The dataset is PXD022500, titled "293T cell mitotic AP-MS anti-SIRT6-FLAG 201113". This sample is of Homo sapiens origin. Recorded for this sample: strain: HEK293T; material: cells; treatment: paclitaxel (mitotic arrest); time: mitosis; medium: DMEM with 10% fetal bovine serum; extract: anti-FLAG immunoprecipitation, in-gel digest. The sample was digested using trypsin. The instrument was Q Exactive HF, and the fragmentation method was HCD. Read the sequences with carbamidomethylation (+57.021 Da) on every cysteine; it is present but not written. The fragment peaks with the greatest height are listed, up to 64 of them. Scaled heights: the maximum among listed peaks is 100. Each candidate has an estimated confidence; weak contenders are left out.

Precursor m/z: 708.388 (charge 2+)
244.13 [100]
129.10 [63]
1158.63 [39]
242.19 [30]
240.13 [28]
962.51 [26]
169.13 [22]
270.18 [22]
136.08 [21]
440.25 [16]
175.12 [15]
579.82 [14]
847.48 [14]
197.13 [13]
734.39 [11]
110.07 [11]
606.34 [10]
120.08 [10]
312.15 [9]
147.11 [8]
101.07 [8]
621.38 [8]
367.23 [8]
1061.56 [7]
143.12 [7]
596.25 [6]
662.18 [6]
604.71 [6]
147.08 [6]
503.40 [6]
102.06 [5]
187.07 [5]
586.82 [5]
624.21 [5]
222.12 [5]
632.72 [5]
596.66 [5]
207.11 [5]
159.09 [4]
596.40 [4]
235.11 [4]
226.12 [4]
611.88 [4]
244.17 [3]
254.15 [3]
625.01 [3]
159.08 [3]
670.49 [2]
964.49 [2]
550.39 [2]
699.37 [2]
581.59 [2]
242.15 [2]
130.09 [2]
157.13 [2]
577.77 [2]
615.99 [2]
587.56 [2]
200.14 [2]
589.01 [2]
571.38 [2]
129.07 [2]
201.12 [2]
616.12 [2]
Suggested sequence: EKPVDLQNFGLR, probability 0.99
Mods: none | Molecular formula: C63H102N18O19 | Stretches of unproven order: E1-K2, P3-V4, N8-L11
Interpreted peaks: 1158.63 = y10+; 240.13 = b2-H2O+; 962.51 = y8+; 440.25 = internal KPVD; 175.12 = y1+; 579.82 = y10++; 847.48 = y7+; 734.39 = y6+; 606.34 = y5+; 120.08 = F immonium; 312.15 = internal PVD; 101.07 = Q immonium; 102.06 = a1+; 699.37 = prec-H2O++